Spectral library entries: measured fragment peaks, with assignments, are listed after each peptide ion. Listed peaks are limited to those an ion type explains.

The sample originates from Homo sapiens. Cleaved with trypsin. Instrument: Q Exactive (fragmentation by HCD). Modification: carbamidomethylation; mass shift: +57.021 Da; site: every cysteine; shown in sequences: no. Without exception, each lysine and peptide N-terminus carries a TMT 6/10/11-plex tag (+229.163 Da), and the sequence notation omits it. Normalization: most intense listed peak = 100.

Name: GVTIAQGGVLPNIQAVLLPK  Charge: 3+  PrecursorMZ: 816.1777
184.11 2 internal PN-28
200.10 2 internal AQ
211.14 2 internal LP
212.10 25 internal PN
228.13 2 internal NI
230.17 27 intact tag
242.15 2 internal IQ
287.19 2 b1
299.17 6 internal QAV
313.19 2 internal IAQ
325.19 17 internal LPN
376.28 28 y1
386.26 5 b2
453.24 10 internal PNIQ
473.33 100 y2
487.31 11 b3
524.28 7 internal PNIQA
568.40 2 y3-18
586.41 15 y3
600.39 16 b4
604.39 2 y9-17(2+)
623.35 2 internal PNIQAV
671.43 14 b5
699.50 10 y4
798.56 5 y5
799.49 12 b6
856.51 8 b7
869.60 4 y6
913.53 27 b8
984.61 8 a9
1012.60 29 b9
1097.68 2 a10
1125.68 36 b10
1336.78 2 b12
1449.86 2 b13
Match confidence: 0.99

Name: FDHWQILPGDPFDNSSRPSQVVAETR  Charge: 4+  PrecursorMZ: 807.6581
120.08 9 immonium F
158.09 7 y1-17
159.09 73 immonium W
175.12 15 y1
213.09 4 internal DP
230.17 27 intact tag
259.14 5 y2-17
270.11 21 internal PGD
276.17 38 y2
315.15 9 internal WQ
315.17 12 b3(2+)
377.24 4 b1
408.21 40 b4(2+)
458.24 14 y4-18
463.23 5 b5-18(2+)
472.23 100 b5(2+)
476.25 4 y4
492.27 42 b2
528.78 16 b6(2+)
575.32 5 y5
601.33 12 a3
629.32 78 b3
715.87 34 y13(2+)
773.39 4 y14(2+)
773.89 6 y14(2+) M+1
787.41 9 a4
815.41 18 b4
886.44 4 y16-18(2+)
886.93 8 y16-17(2+)
895.45 89 y16(2+)
915.46 5 a5
943.46 16 b5
986.53 21 y9
1030.00 16 y19(2+)
1030.50 29 y19(2+) M+1
1056.55 5 b6
Match confidence: 0.99

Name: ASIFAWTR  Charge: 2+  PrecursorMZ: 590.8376
120.08 27 immonium F
158.09 15 y1-17
159.09 46 immonium W
175.12 49 y1
230.17 100 intact tag
259.14 14 y2-17
273.21 15 a1
276.17 7 y2
301.21 17 b1
360.24 5 a2
388.24 27 b2
419.23 5 internal SIFA
445.22 8 y3-17
462.25 5 y3
473.33 12 a3
501.32 35 b3
533.28 7 y4
620.40 7 a4
648.39 52 b4
680.35 8 y5
691.43 9 a5
719.43 59 b5
793.44 5 y6
880.47 13 y7
Match confidence: 0.99